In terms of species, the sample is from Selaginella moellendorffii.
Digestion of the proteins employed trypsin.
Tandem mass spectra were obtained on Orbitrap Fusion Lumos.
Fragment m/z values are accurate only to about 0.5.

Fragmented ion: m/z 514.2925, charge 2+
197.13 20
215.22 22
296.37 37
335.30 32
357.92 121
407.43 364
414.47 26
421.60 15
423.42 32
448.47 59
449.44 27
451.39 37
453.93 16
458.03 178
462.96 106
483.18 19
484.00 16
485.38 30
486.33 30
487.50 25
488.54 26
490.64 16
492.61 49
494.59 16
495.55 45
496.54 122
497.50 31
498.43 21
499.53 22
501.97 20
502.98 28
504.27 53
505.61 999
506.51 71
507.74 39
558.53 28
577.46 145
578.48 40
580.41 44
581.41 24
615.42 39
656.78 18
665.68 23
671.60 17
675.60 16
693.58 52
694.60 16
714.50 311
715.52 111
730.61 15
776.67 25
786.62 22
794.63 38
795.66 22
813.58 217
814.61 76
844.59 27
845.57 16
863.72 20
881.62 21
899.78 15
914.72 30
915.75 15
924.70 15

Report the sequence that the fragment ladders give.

The neutral mass of the precursor (m/z 514.2925, 2+) is 1026.570 Da.

y fragments, read from the C-terminus, starting with one water and one proton (19.018):
y(n) 335.30: +316.28 = a gap, not read here
y(n) 448.47: +113.17 = L/I
y(n) 577.46: +128.99 = E
y(n) 714.50: +137.04 = H
y(n) 813.58: +99.08 = V
y(n) 914.72: +101.14 = T
Subtract the last y ion from the whole peptide (MH+): 112.86 = L/I

b ladder (N-terminus first), start = proton (1.007):
b2 215.22: +214.21 = a gap consistent with D + V, or L/I + T
b4 451.39: +236.17 = a gap consistent with H + V
b5 580.41: +129.02 = E
b6 693.58: +113.17 = L/I
b7 794.63: +101.05 = T
b8 881.62: +86.99 = S
Spacing between the final b ion and MH+ minus water: 127.95 = K/Q

Match = LTVHEITSK, mass (calc.) = 1026.571 Da. The steps do not tell L from I or K from Q, so the letters chosen there are not shown by the ladders.

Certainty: firm
Peak annotations: 335.30 = y3, 448.47 = y4, 577.46 = y5, 714.50 = y6, 357.92 = y6++, 813.58 = y7, 407.43 = y7++, 914.72 = y8, 458.03 = y8++, 215.22 = b2, 451.39 = b4, 580.41 = b5, 693.58 = b6, 794.63 = b7, 881.62 = b8, 296.37 = b3-H2O, 423.42 = a4, 505.61 = p-H2O++, 578.48 = y5 isotope, 694.60 = b6 isotope, 715.52 = y6 isotope, 814.61 = y7 isotope, 915.75 = y8 isotope